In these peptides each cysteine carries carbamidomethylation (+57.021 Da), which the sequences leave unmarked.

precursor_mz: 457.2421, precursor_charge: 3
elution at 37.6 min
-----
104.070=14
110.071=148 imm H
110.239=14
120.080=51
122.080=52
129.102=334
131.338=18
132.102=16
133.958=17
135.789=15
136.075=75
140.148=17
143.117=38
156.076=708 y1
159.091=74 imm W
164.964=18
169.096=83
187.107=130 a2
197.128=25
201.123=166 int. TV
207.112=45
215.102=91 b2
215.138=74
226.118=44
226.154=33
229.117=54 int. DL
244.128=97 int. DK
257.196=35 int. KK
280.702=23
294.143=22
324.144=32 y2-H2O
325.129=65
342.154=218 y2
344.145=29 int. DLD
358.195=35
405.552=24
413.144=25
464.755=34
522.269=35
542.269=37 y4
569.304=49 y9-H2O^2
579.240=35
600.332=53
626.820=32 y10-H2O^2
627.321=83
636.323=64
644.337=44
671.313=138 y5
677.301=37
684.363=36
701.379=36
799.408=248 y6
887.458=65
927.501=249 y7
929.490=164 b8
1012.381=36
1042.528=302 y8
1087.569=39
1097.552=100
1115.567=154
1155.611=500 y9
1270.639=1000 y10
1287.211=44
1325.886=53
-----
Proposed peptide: VDLDKKETVWH (prob. 99%)
Chemical formula: C62H96N16O19; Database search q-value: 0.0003; Protein: HLA class II histocompatibility antigen, DP alpha 1 chain (HLA-DPA1, P20036)

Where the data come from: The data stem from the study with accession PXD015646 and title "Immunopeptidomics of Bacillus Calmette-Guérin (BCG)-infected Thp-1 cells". Sample conditions: organism: Homo sapiens infected with Mycobacterium bovis BCG; strain: THP-1; material: macrophage-like cells (PMA-differentiated); treatment: infection with BCG-GFP; extract: HLA class I-bound peptides (W6/32 immunoprecipitation); fraction: pooled odd HPLC fractions. No protease digestion was performed before the peptides were measured. Spectrometer: Orbitrap Fusion Lumos.